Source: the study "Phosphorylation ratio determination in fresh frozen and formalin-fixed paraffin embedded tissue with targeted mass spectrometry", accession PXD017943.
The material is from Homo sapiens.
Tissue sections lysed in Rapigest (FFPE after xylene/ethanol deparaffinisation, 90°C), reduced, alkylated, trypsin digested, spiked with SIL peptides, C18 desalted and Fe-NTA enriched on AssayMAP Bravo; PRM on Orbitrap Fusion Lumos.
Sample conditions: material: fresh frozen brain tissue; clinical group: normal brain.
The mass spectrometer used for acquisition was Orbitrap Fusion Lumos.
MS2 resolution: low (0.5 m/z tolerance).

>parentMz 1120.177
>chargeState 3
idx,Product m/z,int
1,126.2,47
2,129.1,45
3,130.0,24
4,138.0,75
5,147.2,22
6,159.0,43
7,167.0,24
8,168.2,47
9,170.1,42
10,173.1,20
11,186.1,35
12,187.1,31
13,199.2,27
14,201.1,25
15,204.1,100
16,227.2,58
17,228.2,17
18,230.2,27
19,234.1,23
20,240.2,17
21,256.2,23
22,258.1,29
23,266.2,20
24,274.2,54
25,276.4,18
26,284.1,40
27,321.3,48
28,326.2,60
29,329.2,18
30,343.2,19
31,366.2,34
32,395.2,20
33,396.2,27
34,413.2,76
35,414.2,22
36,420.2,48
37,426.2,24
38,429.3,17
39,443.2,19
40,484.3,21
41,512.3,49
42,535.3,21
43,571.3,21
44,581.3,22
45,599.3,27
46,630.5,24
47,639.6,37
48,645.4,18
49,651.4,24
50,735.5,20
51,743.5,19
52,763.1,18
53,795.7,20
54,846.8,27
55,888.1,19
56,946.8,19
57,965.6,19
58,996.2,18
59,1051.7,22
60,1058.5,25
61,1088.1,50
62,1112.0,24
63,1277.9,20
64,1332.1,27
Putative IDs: {"WPEVSPEDTQSLSLSEES[Phospho]PSKETSLDVSSK": "leaning, 70%", "WPEVSPEDTQSLSLS[Phospho]EESPSKETSLDVSSK": "doubtful, 15%", "WPEVSPEDTQSLS[Phospho]LSEESPSKETSLDVSSK": "doubtful, 10%"}
The doubt is over which residue is modified.
From protein: Microtubule-associated protein 1A (MAP1A, P78559)
Position in protein: 1186-1215
Neutral mass: 3357.509 Da
Matched peaks (first sequence): {"413.2": "b3", "512.3": "b4", "321.3": "y3", "420.2": "y4", "129.1": "y1-H2O", "159.0": "Imm-W", "284.1": "b2", "639.6": "y12 2+", "1332.1": "y24 2+", "599.3": "b5", "256.2": "a2", "234.1": "y2", "147.2": "y1", "414.2": "b3 isotope", "581.3": "b5-H2O", "571.3": "a5", "535.3": "y5", "735.5": "y7", "395.2": "b3-H2O", "965.6": "y9"}